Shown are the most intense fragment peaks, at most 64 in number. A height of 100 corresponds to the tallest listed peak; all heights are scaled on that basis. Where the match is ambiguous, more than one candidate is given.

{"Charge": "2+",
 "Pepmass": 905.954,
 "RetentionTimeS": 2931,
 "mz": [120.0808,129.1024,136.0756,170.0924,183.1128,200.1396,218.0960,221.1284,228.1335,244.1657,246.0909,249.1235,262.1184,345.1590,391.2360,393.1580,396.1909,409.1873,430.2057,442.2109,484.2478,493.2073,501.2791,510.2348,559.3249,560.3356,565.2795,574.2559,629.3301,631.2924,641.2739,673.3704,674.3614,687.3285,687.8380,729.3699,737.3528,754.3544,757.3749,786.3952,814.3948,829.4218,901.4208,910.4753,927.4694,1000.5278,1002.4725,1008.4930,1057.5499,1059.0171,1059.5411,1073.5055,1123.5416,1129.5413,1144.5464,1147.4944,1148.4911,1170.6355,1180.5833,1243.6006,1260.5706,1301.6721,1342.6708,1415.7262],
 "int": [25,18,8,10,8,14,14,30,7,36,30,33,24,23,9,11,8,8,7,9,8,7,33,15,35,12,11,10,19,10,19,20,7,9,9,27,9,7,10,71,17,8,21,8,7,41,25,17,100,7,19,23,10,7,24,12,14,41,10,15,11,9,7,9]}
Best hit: TFFNMLGPMVNPAFPK, near certain, 99%
Chemical formula: C86H127N19O20S2 | Explained intensity: 44% | Cleavages seen: 10 of 15 | From protein: Anthranilate phosphoribosyltransferase (trpD, F0RA52) | Residues the ladder does not order: T1-F2, P8-V10, P12-A13, P15-K16
Peak identities: 120.0808 is imm F, 129.1024 is y1-H2O, 221.1284 is a2, 244.1657 is y2, 249.1235 is b2, 391.2360 is y3, 393.1580 is internal-FNM, 396.1909 is b3, 409.1873 is internal-FFN, 430.2057 is internal-NPAF, 442.2109 is internal-PMVN, 493.2073 is b4-NH3, 510.2348 is b4, 559.3249 is y5, 641.2739 is b5, 673.3704 is y6, 754.3544 is b6, 1000.5278 is y9, 1057.5499 is y10, 1170.6355 is y11, 1301.6721 is y12, 1415.7262 is y13
Likely also present: NMVTGAAQMDGAILVVAATDGPMPQTR (3+, m/z 905.78): 246.0909 is b2, 345.1590 is b3, 501.2791 is y4, 729.3699 is y6, 786.3952 is y7, 901.4208 is y8, 1002.4725 is y9, 1073.5055 is y10, 1144.5464 is y11, 1147.4944 is b12, 1260.5706 is b13, 1342.6708 is y13

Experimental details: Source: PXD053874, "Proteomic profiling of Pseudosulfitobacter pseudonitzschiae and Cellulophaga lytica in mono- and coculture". Organisms in this study: Cellulophaga lytica and Pseudosulfitobacter pseudonitzschiae. Cleaved with trypsin. These are HCD spectra acquired on Orbitrap Exploris 480.